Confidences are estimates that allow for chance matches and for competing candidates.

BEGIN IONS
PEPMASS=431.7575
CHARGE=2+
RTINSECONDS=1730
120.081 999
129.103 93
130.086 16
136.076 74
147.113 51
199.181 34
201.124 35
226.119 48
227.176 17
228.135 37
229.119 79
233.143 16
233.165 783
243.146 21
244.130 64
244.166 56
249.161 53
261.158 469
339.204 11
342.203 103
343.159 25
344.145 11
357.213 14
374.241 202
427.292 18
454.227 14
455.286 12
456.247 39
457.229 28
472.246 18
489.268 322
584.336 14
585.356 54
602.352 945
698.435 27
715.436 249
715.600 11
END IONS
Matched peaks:
  120.081 immonium F
  129.103 y1-H2O
  130.086 y1-NH3
  147.113 y1
  199.181 internal-LI-CO
  201.124 internal-ID-CO
  227.176 internal-LI
  228.135 internal-IN
  229.119 internal-ID
  233.165 a2
  243.146 b2-H2O
  244.130 y2-NH3
  261.158 b2
  342.203 internal-LID
  343.159 internal-DIN
  357.213 y3-NH3
  374.241 b3
  455.286 internal-LIDI
  472.246 y4-NH3
  489.268 b4
  584.336 b5-H2O
  602.352 b5
  715.436 y6
Top hit: FLIDINK, 0.99
Calculated monoisotopic mass: 861.4960 Da | Explained intensity: 91% | Bonds covered: 6 of 6 | From protein: Methyl-coenzyme M reductase subunit alpha (mcrA, Q6LWZ5) | Protein positions: 184-190 | Protein's organism: Methanococcus maripaludis | Measured neutral mass: 861.500 Da | Order not shown by the fragments: none

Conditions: Species listed for the study: Nitratidesulfovibrio vulgaris str. Hildenborough and Methanococcus maripaludis S2. Experimental condition: treatment: monoculture; material: whole cells; medium: CCMA medium, anaerobic, 37 °C; time: stationary phase. The proteins had been digested by trypsin. Which instrument and fragmentation? Orbitrap Exploris 480 and HCD.